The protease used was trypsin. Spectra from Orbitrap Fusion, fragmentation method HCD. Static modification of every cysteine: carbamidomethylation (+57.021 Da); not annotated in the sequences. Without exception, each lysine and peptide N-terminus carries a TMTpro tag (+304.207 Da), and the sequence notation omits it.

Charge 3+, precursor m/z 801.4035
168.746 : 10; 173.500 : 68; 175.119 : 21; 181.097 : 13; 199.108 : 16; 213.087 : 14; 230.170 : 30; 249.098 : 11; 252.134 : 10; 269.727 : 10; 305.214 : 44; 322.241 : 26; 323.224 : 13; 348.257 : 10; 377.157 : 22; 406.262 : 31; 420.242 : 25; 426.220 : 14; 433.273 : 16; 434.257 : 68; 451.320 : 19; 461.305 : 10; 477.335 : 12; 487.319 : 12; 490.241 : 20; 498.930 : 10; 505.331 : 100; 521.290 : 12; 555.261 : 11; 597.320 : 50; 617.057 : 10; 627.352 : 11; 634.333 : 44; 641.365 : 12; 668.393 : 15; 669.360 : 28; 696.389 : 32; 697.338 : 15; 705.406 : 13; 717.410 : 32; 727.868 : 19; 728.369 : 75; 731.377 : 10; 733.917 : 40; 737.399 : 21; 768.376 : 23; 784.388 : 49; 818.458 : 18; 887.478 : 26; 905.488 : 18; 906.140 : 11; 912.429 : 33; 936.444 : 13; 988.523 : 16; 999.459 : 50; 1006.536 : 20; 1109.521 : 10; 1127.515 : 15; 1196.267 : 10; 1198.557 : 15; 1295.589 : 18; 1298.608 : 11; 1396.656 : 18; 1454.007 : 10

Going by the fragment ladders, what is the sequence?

Precursor (3+) at m/z 801.4035: neutral mass 2401.189 Da.

Reading from the C-terminal end, the y series starts at water plus a proton (19.018):
y1 175.119: +156.101 = R
y3 426.220: +251.101 = a gap consistent with H + N
y4 555.261: +129.041 = E
y6 697.338: +142.077 = a gap consistent with A + A
y7 768.376: +71.038 = A
y9 912.429: +144.053 = a gap consistent with G + S
y10 999.459: +87.030 = S
y11 1127.515: +128.056 = Q
y12 1198.557: +71.042 = A
y14 1396.656: +198.099 = a gap consistent with P + T
Taking the last y ion from MH+ leaves 1005.54 = residues left unassigned

b ions, from the N-terminus, starting at a proton (1.007):
b1 406.262: +405.255 = T with the terminal +304.21
b2 505.331: +99.069 = V
b4 717.410: +212.079 = a gap consistent with D + P
b5 818.458: +101.048 = T
b6 905.488: +87.030 = S
b7 1006.536: +101.048 = T

What the steps support is TV(212.079 Da)TST(198.099 Da)AQS(144.053 Da)A(142.077 Da)E(251.101 Da)R; they leave the rest open.

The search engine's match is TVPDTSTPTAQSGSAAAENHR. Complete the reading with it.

212.079 Da is PD, whose residues add up to 212.080.
198.099 Da is PT, whose residues add up to 198.100.
144.053 Da is GS, whose residues add up to 144.053.
142.077 Da is AA, whose residues add up to 142.074.
251.101 Da is NH, whose residues add up to 251.102.
Peptide mass: 2401.179 Da (calculated).

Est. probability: 99%
Ions assigned: 175.119 y1, 305.214 intact tag, 406.262 b1, 426.220 y3, 477.335 a2, 487.319 b2-H2O, 505.331 b2, 555.261 y4, 697.338 y6, 717.410 b4, 768.376 y7, 818.458 b5, 887.478 b6-H2O, 905.488 b6, 912.429 y9, 988.523 b7-H2O, 999.459 y10, 1006.536 b7, 1127.515 y11, 1198.557 y12, 1396.656 y14